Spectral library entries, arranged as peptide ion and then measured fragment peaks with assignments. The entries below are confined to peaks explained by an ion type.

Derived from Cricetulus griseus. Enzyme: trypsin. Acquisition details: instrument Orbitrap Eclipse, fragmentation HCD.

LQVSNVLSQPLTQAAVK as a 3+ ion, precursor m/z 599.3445
peak 225.123 5 = b2-NH3
peak 242.149 22 = b2
peak 294.182 3 = internal PLT-H2O
peak 301.150 13 = internal VSN
peak 312.191 3 = internal PLT
peak 317.218 3 = y3
peak 329.183 3 = internal LSQ
peak 341.220 8 = b3
peak 388.254 5 = y4
peak 400.217 6 = internal VSNV
peak 405.250 3 = y8-H2O^2+
peak 414.251 35 = y8^2+
peak 469.276 7 = y9-H2O^2+
peak 516.311 7 = y5
peak 524.279 5 = b5-H2O
peak 525.269 4 = b5-NH3
peak 542.291 17 = b5
peak 582.325 12 = internal PLTQAA
peak 613.369 4 = a6
peak 617.358 24 = y6
peak 623.346 5 = b6-H2O
peak 624.334 13 = b6-NH3
peak 641.359 51 = b6
peak 730.444 11 = y7
peak 754.443 5 = b7
peak 809.478 3 = y8-H2O
peak 827.496 100 = y8
peak 938.529 5 = y9-NH3
peak 955.556 3 = y9
peak 1025.568 7 = y10-NH3
peak 1042.584 17 = y10
Confidence in the match: 0.99

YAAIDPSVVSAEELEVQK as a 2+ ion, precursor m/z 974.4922
peak 157.133 9 = internal AI-CO
peak 185.129 5 = internal AI
peak 207.113 19 = a2
peak 235.107 54 = b2
peak 258.145 5 = y2-NH3
peak 266.149 5 = internal PSV-H2O
peak 284.161 6 = internal PSV
peak 300.156 25 = internal AID
peak 306.144 69 = b3
peak 371.191 7 = internal AAID
peak 374.240 6 = y3
peak 391.234 14 = a4
peak 419.229 6 = b4
peak 503.286 7 = y4
peak 534.253 17 = b5
peak 707.871 17 = y13^2+
peak 745.405 8 = y6
peak 765.376 6 = y14^2+
peak 874.446 12 = y7
peak 945.480 12 = y8
peak 965.478 8 = precursor-H2O^2+
peak 1032.513 34 = y9
peak 1131.582 35 = y10
peak 1230.650 8 = y11
peak 1317.679 10 = y12
peak 1396.738 6 = y13-H2O
peak 1414.737 100 = y13
peak 1529.761 53 = y14
peak 1642.854 8 = y15
Confidence in the match: 0.99